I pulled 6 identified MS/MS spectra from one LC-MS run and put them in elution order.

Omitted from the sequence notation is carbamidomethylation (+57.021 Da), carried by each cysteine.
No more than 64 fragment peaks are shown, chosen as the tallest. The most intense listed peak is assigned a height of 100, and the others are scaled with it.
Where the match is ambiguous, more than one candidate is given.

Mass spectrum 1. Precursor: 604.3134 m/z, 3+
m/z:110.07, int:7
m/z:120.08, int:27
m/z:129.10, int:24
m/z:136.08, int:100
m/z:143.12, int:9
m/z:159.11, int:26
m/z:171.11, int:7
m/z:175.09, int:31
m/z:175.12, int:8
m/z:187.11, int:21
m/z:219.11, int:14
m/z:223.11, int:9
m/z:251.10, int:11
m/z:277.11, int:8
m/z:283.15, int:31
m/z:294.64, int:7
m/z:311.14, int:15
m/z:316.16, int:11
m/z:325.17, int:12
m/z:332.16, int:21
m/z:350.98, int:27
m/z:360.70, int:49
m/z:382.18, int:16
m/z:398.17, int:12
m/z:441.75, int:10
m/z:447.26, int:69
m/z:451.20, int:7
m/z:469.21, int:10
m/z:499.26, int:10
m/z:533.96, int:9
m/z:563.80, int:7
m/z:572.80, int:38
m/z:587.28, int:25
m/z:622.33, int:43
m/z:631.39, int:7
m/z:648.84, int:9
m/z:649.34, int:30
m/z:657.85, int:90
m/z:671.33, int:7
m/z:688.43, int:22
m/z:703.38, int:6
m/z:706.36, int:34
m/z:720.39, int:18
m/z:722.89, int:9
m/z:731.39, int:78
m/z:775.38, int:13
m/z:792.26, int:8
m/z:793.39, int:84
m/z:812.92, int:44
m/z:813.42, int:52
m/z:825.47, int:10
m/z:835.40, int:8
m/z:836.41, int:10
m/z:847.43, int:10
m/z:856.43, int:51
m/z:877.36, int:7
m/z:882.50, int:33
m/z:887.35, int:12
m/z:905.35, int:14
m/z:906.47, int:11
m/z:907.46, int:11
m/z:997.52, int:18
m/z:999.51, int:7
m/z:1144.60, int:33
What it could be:
1) VSYFAVFDGHGGIRASK	near certain
Explained intensity: 63%
Ion assignments:
m/z:110.07, int:7, annotation:Imm-H
m/z:120.08, int:27, annotation:Imm-F
m/z:129.10, int:24, annotation:y1-H2O
m/z:136.08, int:100, annotation:Imm-Y
m/z:143.12, int:9, annotation:internal AV-CO
m/z:159.11, int:26, annotation:a2
m/z:171.11, int:7, annotation:internal AV
m/z:175.09, int:31, annotation:n/a
m/z:175.12, int:8, annotation:n/a
m/z:187.11, int:21, annotation:b2
m/z:219.11, int:14, annotation:internal FA
m/z:223.11, int:9, annotation:internal SY-CO
m/z:251.10, int:11, annotation:internal SY
m/z:277.11, int:8, annotation:n/a
m/z:283.15, int:31, annotation:internal YF-CO
m/z:294.64, int:7, annotation:n/a
m/z:311.14, int:15, annotation:internal YF
m/z:316.16, int:11, annotation:n/a
m/z:325.17, int:12, annotation:n/a
m/z:332.16, int:21, annotation:b3-H2O
m/z:350.98, int:27, annotation:n/a
m/z:360.70, int:49, annotation:n/a
m/z:382.18, int:16, annotation:internal YFA
m/z:398.17, int:12, annotation:internal SYF
m/z:441.75, int:10, annotation:y9²⁺
m/z:447.26, int:69, annotation:n/a
m/z:451.20, int:7, annotation:n/a
m/z:469.21, int:10, annotation:internal SYFA
m/z:499.26, int:10, annotation:y10²⁺
m/z:533.96, int:9, annotation:n/a
m/z:563.80, int:7, annotation:y11-H2O²⁺
m/z:572.80, int:38, annotation:y11²⁺
m/z:587.28, int:25, annotation:n/a
m/z:622.33, int:43, annotation:y12²⁺
m/z:631.39, int:7, annotation:y6
m/z:648.84, int:9, annotation:y13-H2O²⁺
m/z:649.34, int:30, annotation:b6-H2O
m/z:657.85, int:90, annotation:y13²⁺
m/z:671.33, int:7, annotation:n/a
m/z:688.43, int:22, annotation:n/a
m/z:703.38, int:6, annotation:n/a
m/z:706.36, int:34, annotation:n/a
m/z:720.39, int:18, annotation:n/a
m/z:722.89, int:9, annotation:n/a
m/z:731.39, int:78, annotation:y14²⁺
m/z:775.38, int:13, annotation:n/a
m/z:792.26, int:8, annotation:n/a
m/z:793.39, int:84, annotation:n/a
m/z:812.92, int:44, annotation:y15²⁺
m/z:813.42, int:52, annotation:y15²⁺ iso1
m/z:825.47, int:10, annotation:y8
m/z:835.40, int:8, annotation:n/a
m/z:836.41, int:10, annotation:n/a
m/z:847.43, int:10, annotation:y16-H2O²⁺
m/z:856.43, int:51, annotation:y16²⁺
m/z:877.36, int:7, annotation:n/a
m/z:882.50, int:33, annotation:y9
m/z:887.35, int:12, annotation:n/a
m/z:905.35, int:14, annotation:n/a
m/z:906.47, int:11, annotation:n/a
m/z:907.46, int:11, annotation:n/a
m/z:997.52, int:18, annotation:y10
m/z:999.51, int:7, annotation:n/a
m/z:1144.60, int:33, annotation:y11

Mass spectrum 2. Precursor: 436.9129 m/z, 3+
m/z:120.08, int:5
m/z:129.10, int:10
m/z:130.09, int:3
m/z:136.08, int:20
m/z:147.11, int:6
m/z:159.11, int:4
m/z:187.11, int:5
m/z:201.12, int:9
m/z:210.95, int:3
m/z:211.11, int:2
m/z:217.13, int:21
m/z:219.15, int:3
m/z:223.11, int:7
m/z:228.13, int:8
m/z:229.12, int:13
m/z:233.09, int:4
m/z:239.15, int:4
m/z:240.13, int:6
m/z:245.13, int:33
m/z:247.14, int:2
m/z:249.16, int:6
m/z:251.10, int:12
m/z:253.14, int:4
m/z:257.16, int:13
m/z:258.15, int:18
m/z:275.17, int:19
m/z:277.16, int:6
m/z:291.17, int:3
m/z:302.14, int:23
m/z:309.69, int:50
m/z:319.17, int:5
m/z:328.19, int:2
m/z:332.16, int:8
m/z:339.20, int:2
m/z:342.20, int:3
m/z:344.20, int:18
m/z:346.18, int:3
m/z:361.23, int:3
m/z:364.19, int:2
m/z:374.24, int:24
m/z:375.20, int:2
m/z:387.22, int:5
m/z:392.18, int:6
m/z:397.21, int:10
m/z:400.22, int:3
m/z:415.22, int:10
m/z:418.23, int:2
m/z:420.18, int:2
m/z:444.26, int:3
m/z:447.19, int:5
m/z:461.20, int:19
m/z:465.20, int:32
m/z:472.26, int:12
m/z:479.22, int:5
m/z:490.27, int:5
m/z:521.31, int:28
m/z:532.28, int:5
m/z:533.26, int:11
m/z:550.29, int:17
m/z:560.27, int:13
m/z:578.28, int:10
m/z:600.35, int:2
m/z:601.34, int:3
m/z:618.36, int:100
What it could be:
1) YSVDLLPFVQK	near certain
Explained intensity: 82%
Ion assignments:
m/z:120.08, int:5, annotation:Imm-F
m/z:129.10, int:10, annotation:y1-H2O
m/z:130.09, int:3, annotation:y1-NH3
m/z:136.08, int:20, annotation:Imm-Y
m/z:147.11, int:6, annotation:y1
m/z:159.11, int:4, annotation:internal SV-CO
m/z:187.11, int:5, annotation:internal SV
m/z:201.12, int:9, annotation:internal DL-CO
m/z:210.95, int:3, annotation:n/a
m/z:211.11, int:2, annotation:n/a
m/z:217.13, int:21, annotation:internal PF-CO
m/z:219.15, int:3, annotation:internal FV-CO
m/z:223.11, int:7, annotation:a2
m/z:228.13, int:8, annotation:internal VQ
m/z:229.12, int:13, annotation:internal DL
m/z:233.09, int:4, annotation:b2-H2O
m/z:239.15, int:4, annotation:n/a
m/z:240.13, int:6, annotation:n/a
m/z:245.13, int:33, annotation:internal PF
m/z:247.14, int:2, annotation:internal FV
m/z:249.16, int:6, annotation:n/a
m/z:251.10, int:12, annotation:b2
m/z:253.14, int:4, annotation:n/a
m/z:257.16, int:13, annotation:y2-H2O
m/z:258.15, int:18, annotation:y2-NH3
m/z:275.17, int:19, annotation:y2
m/z:277.16, int:6, annotation:n/a
m/z:291.17, int:3, annotation:n/a
m/z:302.14, int:23, annotation:internal SVD
m/z:309.69, int:50, annotation:y5²⁺
m/z:319.17, int:5, annotation:n/a
m/z:328.19, int:2, annotation:internal VDL
m/z:332.16, int:8, annotation:b3-H2O
m/z:339.20, int:2, annotation:n/a
m/z:342.20, int:3, annotation:internal DLL
m/z:344.20, int:18, annotation:internal PFV
m/z:346.18, int:3, annotation:n/a
m/z:361.23, int:3, annotation:n/a
m/z:364.19, int:2, annotation:n/a
m/z:374.24, int:24, annotation:y3
m/z:375.20, int:2, annotation:internal FVQ
m/z:387.22, int:5, annotation:n/a
m/z:392.18, int:6, annotation:n/a
m/z:397.21, int:10, annotation:n/a
m/z:400.22, int:3, annotation:n/a
m/z:415.22, int:10, annotation:internal SVDL
m/z:418.23, int:2, annotation:n/a
m/z:420.18, int:2, annotation:n/a
m/z:444.26, int:3, annotation:n/a
m/z:447.19, int:5, annotation:b4-H2O
m/z:461.20, int:19, annotation:n/a
m/z:465.20, int:32, annotation:b4
m/z:472.26, int:12, annotation:internal PFVQ
m/z:479.22, int:5, annotation:n/a
m/z:490.27, int:5, annotation:n/a
m/z:521.31, int:28, annotation:y4
m/z:532.28, int:5, annotation:n/a
m/z:533.26, int:11, annotation:n/a
m/z:550.29, int:17, annotation:a5
m/z:560.27, int:13, annotation:b5-H2O
m/z:578.28, int:10, annotation:b5
m/z:600.35, int:2, annotation:n/a
m/z:601.34, int:3, annotation:y5-NH3
m/z:618.36, int:100, annotation:y5

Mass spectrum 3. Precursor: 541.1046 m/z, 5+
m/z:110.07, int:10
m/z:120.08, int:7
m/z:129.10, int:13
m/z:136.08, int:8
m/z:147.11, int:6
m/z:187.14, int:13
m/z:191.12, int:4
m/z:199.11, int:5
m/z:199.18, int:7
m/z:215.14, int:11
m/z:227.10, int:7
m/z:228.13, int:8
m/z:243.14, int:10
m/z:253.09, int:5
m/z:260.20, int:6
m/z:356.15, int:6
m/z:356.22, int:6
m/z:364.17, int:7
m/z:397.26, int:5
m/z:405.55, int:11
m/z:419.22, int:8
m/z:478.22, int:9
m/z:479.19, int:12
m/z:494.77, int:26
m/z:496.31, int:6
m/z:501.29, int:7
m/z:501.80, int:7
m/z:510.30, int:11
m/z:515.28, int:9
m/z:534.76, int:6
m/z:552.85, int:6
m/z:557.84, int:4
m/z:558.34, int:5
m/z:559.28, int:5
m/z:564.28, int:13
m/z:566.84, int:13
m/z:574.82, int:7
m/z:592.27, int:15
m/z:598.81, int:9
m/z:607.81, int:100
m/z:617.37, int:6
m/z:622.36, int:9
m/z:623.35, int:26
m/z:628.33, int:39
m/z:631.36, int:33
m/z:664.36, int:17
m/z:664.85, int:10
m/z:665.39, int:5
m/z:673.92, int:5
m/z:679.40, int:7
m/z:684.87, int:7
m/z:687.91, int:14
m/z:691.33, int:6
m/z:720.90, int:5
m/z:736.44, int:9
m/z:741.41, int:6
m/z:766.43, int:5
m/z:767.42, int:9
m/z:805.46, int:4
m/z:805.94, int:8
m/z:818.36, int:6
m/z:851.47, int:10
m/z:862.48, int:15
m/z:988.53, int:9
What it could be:
1) KFSSKVQTLLELLPEHDLPEHLK	near certain
Explained intensity: 69%
Ion assignments:
m/z:110.07, int:10, annotation:Imm-H
m/z:120.08, int:7, annotation:Imm-F
m/z:129.10, int:13, annotation:y1-H2O
m/z:136.08, int:8, annotation:n/a
m/z:147.11, int:6, annotation:y1
m/z:187.14, int:13, annotation:internal TL-CO
m/z:191.12, int:4, annotation:n/a
m/z:199.11, int:5, annotation:internal PE-CO
m/z:199.18, int:7, annotation:n/a
m/z:215.14, int:11, annotation:internal TL
m/z:227.10, int:7, annotation:internal PE
m/z:228.13, int:8, annotation:internal VQ
m/z:243.14, int:10, annotation:internal LE
m/z:253.09, int:5, annotation:internal HD
m/z:260.20, int:6, annotation:y2
m/z:356.15, int:6, annotation:n/a
m/z:356.22, int:6, annotation:internal LLE
m/z:364.17, int:7, annotation:internal PEH
m/z:397.26, int:5, annotation:y3
m/z:405.55, int:11, annotation:y10³⁺
m/z:419.22, int:8, annotation:n/a
m/z:478.22, int:9, annotation:n/a
m/z:479.19, int:12, annotation:internal PEHD
m/z:494.77, int:26, annotation:y8²⁺
m/z:496.31, int:6, annotation:n/a
m/z:501.29, int:7, annotation:b9-H2O²⁺
m/z:501.80, int:7, annotation:b9-H2O²⁺ iso1
m/z:510.30, int:11, annotation:b9²⁺
m/z:515.28, int:9, annotation:n/a
m/z:534.76, int:6, annotation:n/a
m/z:552.85, int:6, annotation:n/a
m/z:557.84, int:4, annotation:b10-H2O²⁺
m/z:558.34, int:5, annotation:b10-H2O²⁺ iso1
m/z:559.28, int:5, annotation:y9²⁺
m/z:564.28, int:13, annotation:n/a
m/z:566.84, int:13, annotation:b10²⁺
m/z:574.82, int:7, annotation:n/a
m/z:592.27, int:15, annotation:internal PEHDL
m/z:598.81, int:9, annotation:y10-H2O²⁺
m/z:607.81, int:100, annotation:y10²⁺
m/z:617.37, int:6, annotation:n/a
m/z:622.36, int:9, annotation:b11-H2O²⁺
m/z:623.35, int:26, annotation:y5
m/z:628.33, int:39, annotation:n/a
m/z:631.36, int:33, annotation:b11²⁺
m/z:664.36, int:17, annotation:y11²⁺
m/z:664.85, int:10, annotation:n/a
m/z:665.39, int:5, annotation:n/a
m/z:673.92, int:5, annotation:n/a
m/z:679.40, int:7, annotation:b12-NH3²⁺
m/z:684.87, int:7, annotation:n/a
m/z:687.91, int:14, annotation:b12²⁺
m/z:691.33, int:6, annotation:n/a
m/z:720.90, int:5, annotation:y12²⁺
m/z:736.44, int:9, annotation:y6
m/z:741.41, int:6, annotation:n/a
m/z:766.43, int:5, annotation:n/a
m/z:767.42, int:9, annotation:n/a
m/z:805.46, int:4, annotation:b7
m/z:805.94, int:8, annotation:n/a
m/z:818.36, int:6, annotation:n/a
m/z:851.47, int:10, annotation:y7
m/z:862.48, int:15, annotation:n/a
m/z:988.53, int:9, annotation:y8

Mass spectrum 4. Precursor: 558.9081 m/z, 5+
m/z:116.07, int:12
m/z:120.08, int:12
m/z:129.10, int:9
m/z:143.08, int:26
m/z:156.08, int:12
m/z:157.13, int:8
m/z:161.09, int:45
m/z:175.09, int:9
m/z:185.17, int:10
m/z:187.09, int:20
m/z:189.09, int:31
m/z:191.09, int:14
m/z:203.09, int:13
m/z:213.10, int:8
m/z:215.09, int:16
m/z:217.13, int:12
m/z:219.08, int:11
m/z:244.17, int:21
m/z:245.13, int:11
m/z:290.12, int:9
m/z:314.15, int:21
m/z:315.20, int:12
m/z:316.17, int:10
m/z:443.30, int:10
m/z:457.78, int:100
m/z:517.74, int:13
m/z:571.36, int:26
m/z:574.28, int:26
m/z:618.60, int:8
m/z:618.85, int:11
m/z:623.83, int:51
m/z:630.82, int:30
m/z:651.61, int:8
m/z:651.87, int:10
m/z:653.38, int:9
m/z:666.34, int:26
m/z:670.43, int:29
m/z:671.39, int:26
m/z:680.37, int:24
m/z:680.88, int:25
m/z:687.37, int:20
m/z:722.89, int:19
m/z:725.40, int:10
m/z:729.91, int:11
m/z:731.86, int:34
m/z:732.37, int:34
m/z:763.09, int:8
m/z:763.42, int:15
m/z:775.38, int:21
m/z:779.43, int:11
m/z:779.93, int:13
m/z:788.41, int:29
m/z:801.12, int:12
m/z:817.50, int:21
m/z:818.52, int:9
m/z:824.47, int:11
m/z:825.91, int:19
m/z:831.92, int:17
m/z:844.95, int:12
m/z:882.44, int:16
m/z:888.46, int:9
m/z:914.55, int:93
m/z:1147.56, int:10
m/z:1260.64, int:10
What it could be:
1) TSMALLFEHRYSVDLLPFVQKAPK	near certain
Explained intensity: 43%
Ion assignments:
m/z:116.07, int:12, annotation:n/a
m/z:120.08, int:12, annotation:Imm-F
m/z:129.10, int:9, annotation:y1-H2O
m/z:143.08, int:26, annotation:n/a
m/z:156.08, int:12, annotation:n/a
m/z:157.13, int:8, annotation:n/a
m/z:161.09, int:45, annotation:a2
m/z:175.09, int:9, annotation:n/a
m/z:185.17, int:10, annotation:n/a
m/z:187.09, int:20, annotation:n/a
m/z:189.09, int:31, annotation:b2
m/z:191.09, int:14, annotation:n/a
m/z:203.09, int:13, annotation:n/a
m/z:213.10, int:8, annotation:n/a
m/z:215.09, int:16, annotation:n/a
m/z:217.13, int:12, annotation:n/a
m/z:219.08, int:11, annotation:n/a
m/z:244.17, int:21, annotation:y2
m/z:245.13, int:11, annotation:n/a
m/z:290.12, int:9, annotation:internal SMA
m/z:314.15, int:21, annotation:n/a
m/z:315.20, int:12, annotation:y3
m/z:316.17, int:10, annotation:internal MAL
m/z:443.30, int:10, annotation:y4
m/z:457.78, int:100, annotation:y8²⁺
m/z:517.74, int:13, annotation:n/a
m/z:571.36, int:26, annotation:y5
m/z:574.28, int:26, annotation:n/a
m/z:618.60, int:8, annotation:n/a
m/z:618.85, int:11, annotation:n/a
m/z:623.83, int:51, annotation:n/a
m/z:630.82, int:30, annotation:n/a
m/z:651.61, int:8, annotation:n/a
m/z:651.87, int:10, annotation:n/a
m/z:653.38, int:9, annotation:n/a
m/z:666.34, int:26, annotation:n/a
m/z:670.43, int:29, annotation:y6
m/z:671.39, int:26, annotation:internal PFVQKA
m/z:680.37, int:24, annotation:n/a
m/z:680.88, int:25, annotation:n/a
m/z:687.37, int:20, annotation:n/a
m/z:722.89, int:19, annotation:n/a
m/z:725.40, int:10, annotation:y18³⁺
m/z:729.91, int:11, annotation:n/a
m/z:731.86, int:34, annotation:n/a
m/z:732.37, int:34, annotation:n/a
m/z:763.09, int:8, annotation:y19³⁺
m/z:763.42, int:15, annotation:y19³⁺ iso1
m/z:775.38, int:21, annotation:n/a
m/z:779.43, int:11, annotation:n/a
m/z:779.93, int:13, annotation:n/a
m/z:788.41, int:29, annotation:n/a
m/z:801.12, int:12, annotation:n/a
m/z:817.50, int:21, annotation:y7
m/z:818.52, int:9, annotation:n/a
m/z:824.47, int:11, annotation:y21³⁺
m/z:825.91, int:19, annotation:b14²⁺
m/z:831.92, int:17, annotation:n/a
m/z:844.95, int:12, annotation:n/a
m/z:882.44, int:16, annotation:b15²⁺
m/z:888.46, int:9, annotation:n/a
m/z:914.55, int:93, annotation:y8
m/z:1147.56, int:10, annotation:n/a
m/z:1260.64, int:10, annotation:n/a

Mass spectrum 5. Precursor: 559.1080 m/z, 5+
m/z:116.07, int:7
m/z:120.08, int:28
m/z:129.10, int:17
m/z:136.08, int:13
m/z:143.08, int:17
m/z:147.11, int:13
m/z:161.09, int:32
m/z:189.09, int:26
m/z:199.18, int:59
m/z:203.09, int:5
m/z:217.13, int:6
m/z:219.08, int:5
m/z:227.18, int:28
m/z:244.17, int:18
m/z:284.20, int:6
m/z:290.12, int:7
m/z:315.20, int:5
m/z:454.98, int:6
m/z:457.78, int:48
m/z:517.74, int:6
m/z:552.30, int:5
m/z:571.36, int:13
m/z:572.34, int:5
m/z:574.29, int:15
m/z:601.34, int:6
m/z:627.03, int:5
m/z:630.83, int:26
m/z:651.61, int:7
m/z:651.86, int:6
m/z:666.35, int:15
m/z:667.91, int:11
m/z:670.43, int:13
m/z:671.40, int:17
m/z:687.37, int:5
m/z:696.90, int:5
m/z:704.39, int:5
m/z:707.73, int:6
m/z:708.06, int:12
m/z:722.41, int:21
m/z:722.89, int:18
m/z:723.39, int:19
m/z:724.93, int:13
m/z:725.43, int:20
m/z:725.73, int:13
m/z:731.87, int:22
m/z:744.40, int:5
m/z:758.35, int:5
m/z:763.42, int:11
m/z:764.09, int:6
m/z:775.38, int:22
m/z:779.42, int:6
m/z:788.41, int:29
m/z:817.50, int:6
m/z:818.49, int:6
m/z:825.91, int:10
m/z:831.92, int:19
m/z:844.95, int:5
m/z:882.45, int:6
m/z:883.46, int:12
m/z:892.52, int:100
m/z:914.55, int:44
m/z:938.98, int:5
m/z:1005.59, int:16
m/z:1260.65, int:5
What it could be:
1) TSMALLFEHRYSVDLLPFVQKAPK picked at isotope +1	very likely
Explained intensity: 31%
Ion assignments:
m/z:116.07, int:7, annotation:n/a
m/z:120.08, int:28, annotation:Imm-F
m/z:129.10, int:17, annotation:y1-H2O
m/z:136.08, int:13, annotation:Imm-Y
m/z:143.08, int:17, annotation:n/a
m/z:147.11, int:13, annotation:y1
m/z:161.09, int:32, annotation:a2
m/z:189.09, int:26, annotation:b2
m/z:199.18, int:59, annotation:n/a
m/z:203.09, int:5, annotation:n/a
m/z:217.13, int:6, annotation:n/a
m/z:219.08, int:5, annotation:n/a
m/z:227.18, int:28, annotation:n/a
m/z:244.17, int:18, annotation:y2
m/z:284.20, int:6, annotation:n/a
m/z:290.12, int:7, annotation:internal SMA
m/z:315.20, int:5, annotation:y3
m/z:454.98, int:6, annotation:n/a
m/z:457.78, int:48, annotation:y8²⁺
m/z:517.74, int:6, annotation:n/a
m/z:552.30, int:5, annotation:n/a
m/z:571.36, int:13, annotation:y5
m/z:572.34, int:5, annotation:n/a
m/z:574.29, int:15, annotation:n/a
m/z:601.34, int:6, annotation:n/a
m/z:627.03, int:5, annotation:n/a
m/z:630.83, int:26, annotation:n/a
m/z:651.61, int:7, annotation:n/a
m/z:651.86, int:6, annotation:n/a
m/z:666.35, int:15, annotation:n/a
m/z:667.91, int:11, annotation:n/a
m/z:670.43, int:13, annotation:y6
m/z:671.40, int:17, annotation:n/a
m/z:687.37, int:5, annotation:n/a
m/z:696.90, int:5, annotation:n/a
m/z:704.39, int:5, annotation:n/a
m/z:707.73, int:6, annotation:n/a
m/z:708.06, int:12, annotation:n/a
m/z:722.41, int:21, annotation:n/a
m/z:722.89, int:18, annotation:n/a
m/z:723.39, int:19, annotation:n/a
m/z:724.93, int:13, annotation:n/a
m/z:725.43, int:20, annotation:n/a
m/z:725.73, int:13, annotation:n/a
m/z:731.87, int:22, annotation:n/a
m/z:744.40, int:5, annotation:n/a
m/z:758.35, int:5, annotation:n/a
m/z:763.42, int:11, annotation:n/a
m/z:764.09, int:6, annotation:n/a
m/z:775.38, int:22, annotation:n/a
m/z:779.42, int:6, annotation:n/a
m/z:788.41, int:29, annotation:n/a
m/z:817.50, int:6, annotation:y7
m/z:818.49, int:6, annotation:n/a
m/z:825.91, int:10, annotation:b14²⁺
m/z:831.92, int:19, annotation:n/a
m/z:844.95, int:5, annotation:n/a
m/z:882.45, int:6, annotation:b15²⁺
m/z:883.46, int:12, annotation:n/a
m/z:892.52, int:100, annotation:n/a
m/z:914.55, int:44, annotation:y8
m/z:938.98, int:5, annotation:b16²⁺
m/z:1005.59, int:16, annotation:n/a
m/z:1260.65, int:5, annotation:n/a

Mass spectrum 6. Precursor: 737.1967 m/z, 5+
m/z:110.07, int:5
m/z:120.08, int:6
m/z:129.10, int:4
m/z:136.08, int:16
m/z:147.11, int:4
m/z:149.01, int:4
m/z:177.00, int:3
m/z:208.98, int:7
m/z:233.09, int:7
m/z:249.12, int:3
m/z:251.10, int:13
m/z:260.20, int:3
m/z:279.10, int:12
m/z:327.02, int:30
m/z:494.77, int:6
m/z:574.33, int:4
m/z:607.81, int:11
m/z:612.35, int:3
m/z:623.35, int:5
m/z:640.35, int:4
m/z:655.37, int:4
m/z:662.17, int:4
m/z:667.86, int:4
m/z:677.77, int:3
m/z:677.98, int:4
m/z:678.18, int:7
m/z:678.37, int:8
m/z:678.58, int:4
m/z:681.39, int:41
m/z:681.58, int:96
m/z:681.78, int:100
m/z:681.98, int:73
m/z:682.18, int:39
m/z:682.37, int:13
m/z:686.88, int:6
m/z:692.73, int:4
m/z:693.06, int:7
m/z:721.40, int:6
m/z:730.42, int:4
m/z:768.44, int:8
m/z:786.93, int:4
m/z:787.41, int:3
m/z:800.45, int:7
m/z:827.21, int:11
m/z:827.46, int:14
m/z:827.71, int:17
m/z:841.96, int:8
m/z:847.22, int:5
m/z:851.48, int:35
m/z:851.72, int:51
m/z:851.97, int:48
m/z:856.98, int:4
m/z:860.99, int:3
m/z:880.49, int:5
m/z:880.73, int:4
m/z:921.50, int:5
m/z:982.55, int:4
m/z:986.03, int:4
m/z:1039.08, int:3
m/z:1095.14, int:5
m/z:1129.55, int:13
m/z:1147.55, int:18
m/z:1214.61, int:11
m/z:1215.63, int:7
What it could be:
1) YDPPFGFRKFSSKVQTLLELLPEHDLPEHLK picked at isotope +1	very likely
2) YDPPFGFRKFSSKVQ[+0.9840]TLLELLPEHDLPEHLK	long shot
The extra dalton could be deamidation or an isotope peak.
Explained intensity: 16%
Ion assignments (top candidate):
m/z:110.07, int:5, annotation:Imm-H
m/z:120.08, int:6, annotation:Imm-F
m/z:129.10, int:4, annotation:y1-H2O
m/z:136.08, int:16, annotation:Imm-Y
m/z:147.11, int:4, annotation:y1
m/z:149.01, int:4, annotation:n/a
m/z:177.00, int:3, annotation:n/a
m/z:208.98, int:7, annotation:n/a
m/z:233.09, int:7, annotation:n/a
m/z:249.12, int:3, annotation:n/a
m/z:251.10, int:13, annotation:a2
m/z:260.20, int:3, annotation:y2
m/z:279.10, int:12, annotation:b2
m/z:327.02, int:30, annotation:n/a
m/z:494.77, int:6, annotation:y8²⁺
m/z:574.33, int:4, annotation:n/a
m/z:607.81, int:11, annotation:y10²⁺
m/z:612.35, int:3, annotation:n/a
m/z:623.35, int:5, annotation:y5
m/z:640.35, int:4, annotation:n/a
m/z:655.37, int:4, annotation:n/a
m/z:662.17, int:4, annotation:n/a
m/z:667.86, int:4, annotation:n/a
m/z:677.77, int:3, annotation:n/a
m/z:677.98, int:4, annotation:n/a
m/z:678.18, int:7, annotation:n/a
m/z:678.37, int:8, annotation:n/a
m/z:678.58, int:4, annotation:n/a
m/z:681.39, int:41, annotation:n/a
m/z:681.58, int:96, annotation:n/a
m/z:681.78, int:100, annotation:n/a
m/z:681.98, int:73, annotation:n/a
m/z:682.18, int:39, annotation:n/a
m/z:682.37, int:13, annotation:n/a
m/z:686.88, int:6, annotation:n/a
m/z:692.73, int:4, annotation:n/a
m/z:693.06, int:7, annotation:n/a
m/z:721.40, int:6, annotation:n/a
m/z:730.42, int:4, annotation:n/a
m/z:768.44, int:8, annotation:n/a
m/z:786.93, int:4, annotation:n/a
m/z:787.41, int:3, annotation:n/a
m/z:800.45, int:7, annotation:n/a
m/z:827.21, int:11, annotation:n/a
m/z:827.46, int:14, annotation:n/a
m/z:827.71, int:17, annotation:n/a
m/z:841.96, int:8, annotation:y14²⁺
m/z:847.22, int:5, annotation:n/a
m/z:851.48, int:35, annotation:y7
m/z:851.72, int:51, annotation:n/a
m/z:851.97, int:48, annotation:n/a
m/z:856.98, int:4, annotation:n/a
m/z:860.99, int:3, annotation:n/a
m/z:880.49, int:5, annotation:n/a
m/z:880.73, int:4, annotation:n/a
m/z:921.50, int:5, annotation:n/a
m/z:982.55, int:4, annotation:n/a
m/z:986.03, int:4, annotation:n/a
m/z:1039.08, int:3, annotation:n/a
m/z:1095.14, int:5, annotation:n/a
m/z:1129.55, int:13, annotation:n/a
m/z:1147.55, int:18, annotation:n/a
m/z:1214.61, int:11, annotation:y10
m/z:1215.63, int:7, annotation:n/a

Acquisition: The sample is from Homo sapiens. The digest was prepared with trypsin. Ion dissociation was performed by HCD.